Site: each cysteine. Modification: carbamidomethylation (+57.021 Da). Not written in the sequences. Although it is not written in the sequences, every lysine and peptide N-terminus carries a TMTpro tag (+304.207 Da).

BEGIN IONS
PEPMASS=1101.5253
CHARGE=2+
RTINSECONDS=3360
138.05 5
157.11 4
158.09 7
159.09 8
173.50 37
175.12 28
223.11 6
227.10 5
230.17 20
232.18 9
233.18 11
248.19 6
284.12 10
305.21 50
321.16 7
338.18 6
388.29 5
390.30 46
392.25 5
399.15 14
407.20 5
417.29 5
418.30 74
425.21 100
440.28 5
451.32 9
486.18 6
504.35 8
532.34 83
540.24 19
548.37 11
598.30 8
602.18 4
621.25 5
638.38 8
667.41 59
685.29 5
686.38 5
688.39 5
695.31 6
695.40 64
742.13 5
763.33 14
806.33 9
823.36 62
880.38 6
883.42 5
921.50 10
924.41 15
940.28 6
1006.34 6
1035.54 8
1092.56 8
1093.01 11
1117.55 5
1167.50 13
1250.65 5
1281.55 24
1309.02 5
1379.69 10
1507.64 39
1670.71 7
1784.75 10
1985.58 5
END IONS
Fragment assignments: 175.12 -> y1+; 338.18 -> y2+; 425.21 -> y3+; 540.24 -> y4+; 823.36 -> y7+; 924.41 -> y8+; 1167.50 -> y10+; 1281.55 -> y11+; 1507.64 -> y13+; 1670.71 -> y14+; 1784.75 -> y15+; 418.30 -> b1+; 532.34 -> b2+; 695.40 -> b3+; 921.50 -> b5+; 1035.54 -> b6+; 1092.56 -> b7+; 1379.69 -> b9+; 157.11 -> y1-H2O+; 158.09 -> y1-NH3+; 321.16 -> y2-NH3+; 407.20 -> y3-H2O+; 806.33 -> y7-NH3+; 390.30 -> a1+; 504.35 -> a2+; 667.41 -> a3+; 1093.01 -> parent-NH3++; 227.10 -> internal-PE; 284.12 -> internal-PGE; 399.15 -> internal-PGED; 486.18 -> internal-PGEDS; 685.29 -> internal-PENGWT; 159.09 -> Imm-W; 305.21 -> tag ion
ID: LNYPENGWTPGEDSYR [near certain]
Modifications: only the fixed ones; Molecular formula: C92[13C]7H141N23[15N]2O32; Monoisotopic mass: 2201.0350 Da; Precursor error: +0.5 ppm; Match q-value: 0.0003; Protein's organism: Rattus norvegicus; Observed mass: 2201.036 Da; Order not shown by the fragments: P4-E5, P10-E12

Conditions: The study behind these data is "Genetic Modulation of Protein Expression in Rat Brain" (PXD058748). Derived from Rattus norvegicus. Sample conditions: material: whole brain. The sample was digested using trypsin. Instrument = Orbitrap Fusion; fragmentation = HCD.